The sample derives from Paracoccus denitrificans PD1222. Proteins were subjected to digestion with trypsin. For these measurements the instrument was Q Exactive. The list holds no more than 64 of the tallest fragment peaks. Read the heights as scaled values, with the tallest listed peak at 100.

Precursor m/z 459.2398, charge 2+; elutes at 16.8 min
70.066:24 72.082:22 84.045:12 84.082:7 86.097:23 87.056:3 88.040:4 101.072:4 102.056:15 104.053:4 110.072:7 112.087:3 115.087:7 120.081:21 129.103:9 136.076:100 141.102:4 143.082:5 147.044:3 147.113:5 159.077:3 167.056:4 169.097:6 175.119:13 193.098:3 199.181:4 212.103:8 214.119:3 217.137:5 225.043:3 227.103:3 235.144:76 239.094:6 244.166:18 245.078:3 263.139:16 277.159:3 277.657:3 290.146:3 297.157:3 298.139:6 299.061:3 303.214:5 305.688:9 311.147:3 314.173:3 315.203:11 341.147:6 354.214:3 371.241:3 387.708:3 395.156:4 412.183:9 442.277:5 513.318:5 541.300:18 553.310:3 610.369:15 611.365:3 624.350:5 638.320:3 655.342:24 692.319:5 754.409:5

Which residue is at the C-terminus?
Lysine (K).

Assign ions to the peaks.
imm P at 70.066, imm V at 72.082, imm E-H2O at 84.045, imm K-NH3 at 84.082, imm N at 87.056, imm E at 102.056, y1-H2O at 129.103, imm Y at 136.076, internal-AP-CO at 141.102, y1 at 147.113, internal-AP at 169.097, internal-NP at 212.103, internal-VN at 214.119, internal-PE at 227.103, a2 at 235.144, y2 at 244.166, b2 at 263.139, internal-PEA at 298.139, y3 at 315.203, internal-NPE at 341.147, internal-NPEA at 412.183, y5 at 541.300, y6-NH3 at 638.320, y6 at 655.342, y7 at 754.409

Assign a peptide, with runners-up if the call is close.
YVNPEAPK
Match confidence: 0.99
Competing matches: none in contention
Likely interfering peptide: KQPAQAAAPAAPVR (3+, m/z 459.26): y1 at 175.119, b3 at 354.214, y3 at 371.241, y4 at 442.277, y5 at 513.318, b5 at 553.310, y6 at 610.369, b6 at 624.350